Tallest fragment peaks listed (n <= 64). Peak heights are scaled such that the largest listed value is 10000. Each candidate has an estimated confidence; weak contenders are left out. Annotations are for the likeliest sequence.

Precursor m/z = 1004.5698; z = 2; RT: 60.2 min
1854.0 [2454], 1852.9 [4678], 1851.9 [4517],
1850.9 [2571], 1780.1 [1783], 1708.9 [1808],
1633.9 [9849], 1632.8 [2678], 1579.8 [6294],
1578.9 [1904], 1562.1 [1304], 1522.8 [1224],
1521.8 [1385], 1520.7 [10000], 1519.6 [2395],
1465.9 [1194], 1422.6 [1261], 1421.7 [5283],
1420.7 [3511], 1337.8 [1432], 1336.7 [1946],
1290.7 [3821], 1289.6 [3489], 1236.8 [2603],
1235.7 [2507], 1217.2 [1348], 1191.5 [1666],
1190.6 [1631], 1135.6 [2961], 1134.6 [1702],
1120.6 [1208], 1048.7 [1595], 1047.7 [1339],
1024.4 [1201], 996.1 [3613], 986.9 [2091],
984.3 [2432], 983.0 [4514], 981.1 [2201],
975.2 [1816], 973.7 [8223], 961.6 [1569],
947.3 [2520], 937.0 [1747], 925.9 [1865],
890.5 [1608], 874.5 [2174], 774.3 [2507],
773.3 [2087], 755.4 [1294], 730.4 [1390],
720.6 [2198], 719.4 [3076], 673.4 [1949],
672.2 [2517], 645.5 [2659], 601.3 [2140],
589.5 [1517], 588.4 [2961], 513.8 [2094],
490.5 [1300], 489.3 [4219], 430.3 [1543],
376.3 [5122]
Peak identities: 376.3 (y1+); 489.3 (y2+); 588.4 (y3+); 719.4 (y4+); 1047.7 (y7+); 1134.6 (y8+); 1235.7 (y9+); 1336.7 (y10+); 1578.9 (y14+); 430.3 (b2+); 601.3 (b5+); 672.2 (b6+); 773.3 (b7+); 874.5 (b8+); 1190.6 (b11+); 1289.6 (b12+); 1420.7 (b13+); 1519.6 (b14+); 1632.8 (b15+); 755.4 (b7-H2O+); 490.5 (y2+ 13C); 589.5 (y3+ 13C); 1337.8 (y10+ 13C)
Best candidate: (+229.16)-AEGGGATTSTQVMVIK(+229.16), 99%
Chemical formula: C80[13C]8H152N20[15N]2O28S | Theoretical neutral mass: 2007.1076 Da | Explained intensity: 31% | Backbone bonds with an ion: 11 of 15 | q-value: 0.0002 | Neutral mass: 2007.125 Da | Residues the ladder does not order: A1-E2, T10-Q11

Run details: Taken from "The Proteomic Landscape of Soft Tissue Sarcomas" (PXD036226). The material is from Homo sapiens. Sample conditions: material: formalin-fixed paraffin-embedded tumour tissue; clinical group: soft tissue sarcoma; mixed: 10 sarcoma patient samples plus pooled reference; fraction: high-pH fraction 05. The digest was prepared with trypsin. MS/MS on Orbitrap Fusion Lumos, fragmentation by CID. The fragment scans are low resolution (about ±0.5 m/z).